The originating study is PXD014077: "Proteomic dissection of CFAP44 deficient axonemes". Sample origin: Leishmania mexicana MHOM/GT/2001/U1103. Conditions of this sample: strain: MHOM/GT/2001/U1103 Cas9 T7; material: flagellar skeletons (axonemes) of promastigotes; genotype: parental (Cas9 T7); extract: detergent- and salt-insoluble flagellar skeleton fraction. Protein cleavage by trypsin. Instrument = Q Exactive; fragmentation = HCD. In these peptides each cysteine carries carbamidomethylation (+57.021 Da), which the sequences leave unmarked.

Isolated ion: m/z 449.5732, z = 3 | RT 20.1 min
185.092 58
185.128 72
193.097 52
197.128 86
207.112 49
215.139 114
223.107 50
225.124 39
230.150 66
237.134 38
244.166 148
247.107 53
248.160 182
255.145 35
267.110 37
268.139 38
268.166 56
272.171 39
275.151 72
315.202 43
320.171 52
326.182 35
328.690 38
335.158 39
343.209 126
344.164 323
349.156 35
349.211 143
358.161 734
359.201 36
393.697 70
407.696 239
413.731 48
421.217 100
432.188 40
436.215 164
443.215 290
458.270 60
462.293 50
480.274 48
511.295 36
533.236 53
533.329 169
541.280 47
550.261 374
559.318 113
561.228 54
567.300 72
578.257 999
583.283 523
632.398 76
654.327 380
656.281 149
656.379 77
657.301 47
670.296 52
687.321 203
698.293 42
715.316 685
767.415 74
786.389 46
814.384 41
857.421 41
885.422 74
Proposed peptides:
1) RYEEHVALTTK [0.99]
Formula: C59H95N17O19
Monoisotopic mass: 1345.6990 Da
Bond coverage: 7 of 10
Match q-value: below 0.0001
Protein's organism: Leishmania mexicana
Observed mass: 1345.698 Da
Stretches of unproven order: R1-Y2, T10-K11
Labelled peaks:
| m/z | ion |
|---|---|
| 185.128 | AL internal |
| 197.128 | LT-H2O internal |
| 215.139 | LT internal |
| 230.150 | y(2)-H2O |
| 237.134 | HV internal |
| 248.160 | y(2) |
| 267.110 | EH internal |
| 320.171 | b(2) |
| 349.156 | b(5)-H2O 2+ |
| 349.211 | y(3) |
| 358.161 | b(5) 2+ |
| 407.696 | b(6) 2+ |
| 421.217 | a(3) |
| 432.188 | b(3)-NH3 |
| 443.215 | b(7) 2+ |
| 462.293 | y(4) |
| 533.329 | y(5) |
| 541.280 | b(9)-H2O 2+ |
| 550.261 | a(4) |
| 561.228 | b(4)-NH3 |
| 578.257 | b(4) |
| 632.398 | y(6) |
| 687.321 | a(5) |
| 698.293 | b(5)-NH3 |
| 715.316 | b(5) |
| 786.389 | a(6) |
| 814.384 | b(6) |
| 857.421 | a(7) |
| 885.422 | b(7) |